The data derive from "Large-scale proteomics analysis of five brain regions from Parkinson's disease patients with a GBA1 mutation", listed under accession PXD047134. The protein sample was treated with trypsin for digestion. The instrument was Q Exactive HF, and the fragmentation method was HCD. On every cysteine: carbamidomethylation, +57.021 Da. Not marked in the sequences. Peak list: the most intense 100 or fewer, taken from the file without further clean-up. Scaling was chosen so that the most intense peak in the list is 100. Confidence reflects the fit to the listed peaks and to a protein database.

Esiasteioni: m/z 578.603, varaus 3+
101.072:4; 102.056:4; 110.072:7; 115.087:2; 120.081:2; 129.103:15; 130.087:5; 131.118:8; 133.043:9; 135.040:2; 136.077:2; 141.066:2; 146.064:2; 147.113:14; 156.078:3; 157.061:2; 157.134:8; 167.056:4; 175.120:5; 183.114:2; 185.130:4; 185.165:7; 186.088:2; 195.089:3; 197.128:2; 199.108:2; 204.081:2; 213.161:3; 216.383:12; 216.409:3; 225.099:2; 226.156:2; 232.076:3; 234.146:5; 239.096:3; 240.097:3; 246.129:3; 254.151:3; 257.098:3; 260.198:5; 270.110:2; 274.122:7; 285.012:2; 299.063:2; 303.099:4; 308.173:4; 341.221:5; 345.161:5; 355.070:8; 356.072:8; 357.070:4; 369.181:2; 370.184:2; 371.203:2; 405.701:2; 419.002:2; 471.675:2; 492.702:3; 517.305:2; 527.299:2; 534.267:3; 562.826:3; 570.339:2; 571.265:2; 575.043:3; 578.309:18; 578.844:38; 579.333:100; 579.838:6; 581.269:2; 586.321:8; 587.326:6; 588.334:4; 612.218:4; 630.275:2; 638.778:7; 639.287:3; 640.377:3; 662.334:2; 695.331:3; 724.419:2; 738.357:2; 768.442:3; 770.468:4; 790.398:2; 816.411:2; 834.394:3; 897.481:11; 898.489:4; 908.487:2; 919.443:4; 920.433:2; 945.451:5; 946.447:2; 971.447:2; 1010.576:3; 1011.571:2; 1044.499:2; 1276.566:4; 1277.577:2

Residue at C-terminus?
K, that is, lysine.

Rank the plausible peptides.
LCALDGGQEQQYHSK (high)

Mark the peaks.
[(147.11, "y1"), (234.15, "y2"), (371.20, "y3"), (534.27, "y4"), (662.33, "y5"), (790.40, "y6"), (919.44, "y7"), (581.27, "y10(2+)"), (1276.57, "y11"), (638.78, "y11(2+)"), (695.33, "y12(2+)"), (274.12, "b2"), (345.16, "b3"), (129.10, "y1-H2O"), (130.09, "y1-NH3"), (630.28, "y11-NH3(2+)"), (246.13, "a2"), (101.07, "imm(Q)"), (102.06, "imm(E)"), (110.07, "imm(H)"), (133.04, "imm(C(cam))"), (136.08, "imm(Y)"), (1277.58, "y11 iso1")]